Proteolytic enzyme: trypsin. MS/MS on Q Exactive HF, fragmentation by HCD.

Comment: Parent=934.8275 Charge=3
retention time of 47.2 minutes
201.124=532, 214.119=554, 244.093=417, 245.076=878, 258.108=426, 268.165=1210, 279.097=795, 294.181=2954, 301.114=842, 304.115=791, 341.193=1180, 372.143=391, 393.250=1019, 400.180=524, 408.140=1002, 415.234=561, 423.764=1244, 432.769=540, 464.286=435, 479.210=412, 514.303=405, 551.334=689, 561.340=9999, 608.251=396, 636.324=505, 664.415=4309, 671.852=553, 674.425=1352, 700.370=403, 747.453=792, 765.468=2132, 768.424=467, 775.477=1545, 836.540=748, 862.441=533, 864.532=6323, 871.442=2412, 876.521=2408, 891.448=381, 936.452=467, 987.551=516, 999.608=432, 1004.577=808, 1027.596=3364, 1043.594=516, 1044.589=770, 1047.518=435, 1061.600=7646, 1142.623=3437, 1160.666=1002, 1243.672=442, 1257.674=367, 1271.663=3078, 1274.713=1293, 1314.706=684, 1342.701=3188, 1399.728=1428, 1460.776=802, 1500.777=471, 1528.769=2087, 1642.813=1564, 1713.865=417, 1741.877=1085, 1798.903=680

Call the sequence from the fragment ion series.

With m/z 934.8275 and charge 3+, the precursor has a neutral mass of 2801.461 Da.

y ladder as read from the C-terminus, with water plus a proton (19.018) as the base:
y2 294.181: +275.163 = a gap, perhaps F + K
y3 393.250: +99.069 = V
y4 464.286: +71.036 = A
y5 561.340: +97.054 = P
y6 674.425: +113.085 = L/I
y7 775.477: +101.052 = T
y8 876.521: +101.044 = T
y9 1004.577: +128.056 = Q
y10 1061.600: +57.023 = G
y11 1160.666: +99.066 = V
y12 1274.713: +114.047 = N
y ion 1460.776: +186.063 = a gap, perhaps W, or A + D, or E + G
Step from the last y ion to MH+: 1341.69 = a stretch that the mass alone does not identify

We read the b series from the N-terminus, starting from a proton (1.007):
b ion 341.193: +340.186 = a stretch that the mass alone does not identify
b ion 551.334: +210.141 = a gap, perhaps L/I + P
b ion 664.415: +113.081 = L/I
b ion 765.468: +101.053 = T
b ion 864.532: +99.064 = V
b ion 1027.596: +163.064 = Y
b ion 1142.623: +115.027 = D
b ion 1271.663: +129.040 = E
b ion 1342.701: +71.038 = A
b ion 1399.728: +57.027 = G
b ion 1528.769: +129.041 = E
b ion 1642.813: +114.044 = N
b ion 1741.877: +99.064 = V
b ion 1798.903: +57.026 = G

Putting the steps together: [gap 340.186][gap 210.141]LTVYDEAGENVGQTTLPAV[gap 275.163]. This is not a full sequence. L = Leu or Ile.

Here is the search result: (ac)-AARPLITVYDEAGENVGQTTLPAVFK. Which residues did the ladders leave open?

340.186: (ac)-AAR, 340.186 by calculation
210.141: PL, 210.137 by calculation
275.163: FK, 275.163 by calculation
Its calculated mass is 2801.460 Da, and the precursor gives 2801.461.

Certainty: firm, 99%
Peaks accounted for:
m/z 201.124: internal TV
m/z 214.119: internal NV
m/z 244.093: internal EN
m/z 245.076: internal DE
m/z 258.108: internal EAG
m/z 268.165: internal PAV
m/z 279.097: internal YD
m/z 294.181: y2
m/z 301.114: internal GEN
m/z 341.193: b3
m/z 393.250: y3
m/z 400.180: internal GENV
m/z 408.140: internal YDE
m/z 415.234: internal PAVF
m/z 423.764: b8-H2O^2
m/z 432.769: b8^2
m/z 464.286: y4
m/z 514.303: b9^2
m/z 551.334: b5
m/z 561.340: y5
m/z 664.415: b6
m/z 671.852: b12^2
m/z 674.425: y6
m/z 700.370: b13^2
m/z 747.453: b7-H2O
m/z 765.468: b7
m/z 775.477: y7
m/z 836.540: a8
m/z 862.441: b16-H2O^2
m/z 864.532: b8
m/z 871.442: b16^2
m/z 876.521: y8
m/z 891.448: b17-NH3^2
m/z 987.551: y9-NH3
m/z 1004.577: y9
m/z 1027.596: b9
m/z 1043.594: y10-H2O
m/z 1061.600: y10
m/z 1142.623: b10
m/z 1160.666: y11
m/z 1243.672: a11
m/z 1257.674: y12-NH3
m/z 1271.663: b11
m/z 1274.713: y12
m/z 1314.706: a12
m/z 1342.701: b12
m/z 1399.728: b13
m/z 1460.776: y14
m/z 1500.777: a14
m/z 1528.769: b14
m/z 1642.813: b15
m/z 1741.877: b16
m/z 1798.903: b17